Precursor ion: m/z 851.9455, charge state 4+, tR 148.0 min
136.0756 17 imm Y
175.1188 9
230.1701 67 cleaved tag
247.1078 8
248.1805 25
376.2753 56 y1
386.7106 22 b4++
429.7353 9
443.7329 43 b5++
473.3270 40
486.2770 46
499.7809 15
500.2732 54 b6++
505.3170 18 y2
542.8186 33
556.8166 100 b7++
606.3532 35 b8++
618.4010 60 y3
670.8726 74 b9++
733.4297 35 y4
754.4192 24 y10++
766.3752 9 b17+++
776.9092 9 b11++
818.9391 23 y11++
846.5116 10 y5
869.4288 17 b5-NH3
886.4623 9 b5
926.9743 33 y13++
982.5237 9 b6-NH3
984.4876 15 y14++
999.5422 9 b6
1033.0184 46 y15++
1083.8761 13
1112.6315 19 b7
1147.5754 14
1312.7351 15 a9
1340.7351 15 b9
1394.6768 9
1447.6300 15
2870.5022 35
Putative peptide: (+229.16)-ERQENILVEPDTDEQRDYVIDLEK(+229.16) (0.99)
Modifications: a TMT 6/10/11-plex tag on the N-terminus and a TMT 6/10/11-plex tag on K24
Elemental formula: C141[13C]8H240N36[15N]2O52
Mass error: +0.5 ppm
Matched intensity: 76%
Bonds covered: 16 of 23
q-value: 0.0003
Taxon: Homo sapiens
Precursor neutral mass: 3403.753 Da

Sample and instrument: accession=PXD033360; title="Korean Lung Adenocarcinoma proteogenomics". Organism of origin: Homo sapiens. Sample details: material: lung tissue; clinical group: never-smoker lung adenocarcinoma without EGFR or ALK alteration; extract: tryptic peptides, high-pH reversed-phase fraction, global proteome; fraction: 8. Cleavage enzyme: trypsin. Instrument and fragmentation method: Q Exactive, HCD.